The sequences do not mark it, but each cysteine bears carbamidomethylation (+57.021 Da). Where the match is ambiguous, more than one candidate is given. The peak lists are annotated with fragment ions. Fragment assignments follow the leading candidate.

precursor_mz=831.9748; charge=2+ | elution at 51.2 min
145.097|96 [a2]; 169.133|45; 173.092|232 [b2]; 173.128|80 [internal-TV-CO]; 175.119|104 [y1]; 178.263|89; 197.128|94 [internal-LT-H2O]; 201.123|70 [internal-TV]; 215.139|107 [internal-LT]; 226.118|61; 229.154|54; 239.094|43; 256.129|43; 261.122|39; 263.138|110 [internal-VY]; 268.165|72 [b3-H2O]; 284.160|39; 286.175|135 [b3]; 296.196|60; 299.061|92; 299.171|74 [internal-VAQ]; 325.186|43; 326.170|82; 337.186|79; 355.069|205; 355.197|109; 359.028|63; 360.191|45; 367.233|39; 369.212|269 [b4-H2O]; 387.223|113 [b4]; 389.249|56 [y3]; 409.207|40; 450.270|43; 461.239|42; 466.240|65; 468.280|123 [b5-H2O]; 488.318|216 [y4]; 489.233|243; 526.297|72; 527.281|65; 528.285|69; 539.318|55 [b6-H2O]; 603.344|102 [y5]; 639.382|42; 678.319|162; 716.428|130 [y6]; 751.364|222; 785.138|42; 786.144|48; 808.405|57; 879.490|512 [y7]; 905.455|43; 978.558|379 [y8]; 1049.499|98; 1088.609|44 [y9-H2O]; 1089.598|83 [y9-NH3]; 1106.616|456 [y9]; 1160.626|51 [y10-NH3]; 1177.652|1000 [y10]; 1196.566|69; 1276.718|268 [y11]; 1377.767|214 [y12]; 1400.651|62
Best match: TALTVAQVYLDVLTR (confidence 0.99)
Modified residues: none; Elemental formula: C75H127N19O23; Share of listed intensity explained: 66%; Backbone bonds with an ion: 12 of 14; Precursor neutral mass: 1661.935 Da; Order taken from the database: T1-A2, L13-T14

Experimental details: The peptides come from proteins digested with trypsin. The instrument in this experiment was Orbitrap Fusion Lumos; ions were fragmented by HCD.